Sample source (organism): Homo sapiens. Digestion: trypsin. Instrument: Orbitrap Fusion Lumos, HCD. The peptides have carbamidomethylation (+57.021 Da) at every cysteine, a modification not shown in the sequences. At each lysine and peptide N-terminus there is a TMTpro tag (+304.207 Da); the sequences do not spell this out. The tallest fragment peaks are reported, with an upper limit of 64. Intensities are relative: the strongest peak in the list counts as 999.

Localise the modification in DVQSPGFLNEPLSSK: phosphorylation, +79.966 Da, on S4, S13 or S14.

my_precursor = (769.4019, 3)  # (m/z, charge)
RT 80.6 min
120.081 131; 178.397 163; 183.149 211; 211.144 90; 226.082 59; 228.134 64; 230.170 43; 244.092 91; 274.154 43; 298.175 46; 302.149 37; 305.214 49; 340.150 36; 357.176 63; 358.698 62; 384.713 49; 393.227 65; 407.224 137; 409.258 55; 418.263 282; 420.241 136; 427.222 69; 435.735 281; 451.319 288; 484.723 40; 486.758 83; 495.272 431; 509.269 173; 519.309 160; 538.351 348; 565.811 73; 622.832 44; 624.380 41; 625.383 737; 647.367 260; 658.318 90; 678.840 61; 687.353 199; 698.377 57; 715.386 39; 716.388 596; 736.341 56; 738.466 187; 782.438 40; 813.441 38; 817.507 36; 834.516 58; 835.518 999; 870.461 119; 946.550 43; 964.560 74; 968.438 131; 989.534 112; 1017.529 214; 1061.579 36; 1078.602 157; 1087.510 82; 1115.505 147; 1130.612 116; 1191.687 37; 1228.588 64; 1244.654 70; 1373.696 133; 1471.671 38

Putting the modification on S4 matches y5^2 at 418.263, y3 at 625.383 and y5 at 835.518; putting it on S13 does not. The site that agrees with y2 at 538.351, y3 at 625.383 and y5 at 835.518 is S4 and not S14. The modified residue is S4: DVQS[+79.9663]PGFLNEPLSSK.

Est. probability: 0.99
Ions assigned:
mz,ion
451.32,y1
538.35,y2
625.38,y3
738.47,y4
835.52,y5
418.26,y5^2
964.56,y6
1078.60,y7
1191.69,y8
420.24,b1
519.31,b2
647.37,b3
968.44,b6
1115.51,b7
1228.59,b8
1471.67,b10
817.51,y5-H2O
409.26,y5-H2O^2
946.55,y6-H2O
1061.58,y7-NH3
716.39,b4-H3PO4
813.44,b5-H3PO4
870.46,b6-H3PO4
1017.53,b7-H3PO4
1130.61,b8-H3PO4
1244.65,b9-H3PO4
1373.70,b10-H3PO4
1087.51,a7
183.15,internal PL-CO
211.14,internal PL
226.08,internal NE-H2O
228.13,internal VQ
244.09,internal NE
298.18,internal PLS
302.15,internal PGF
357.18,internal LNE
658.32,internal PGFLNE
120.08,immonium F
305.21,cleaved tag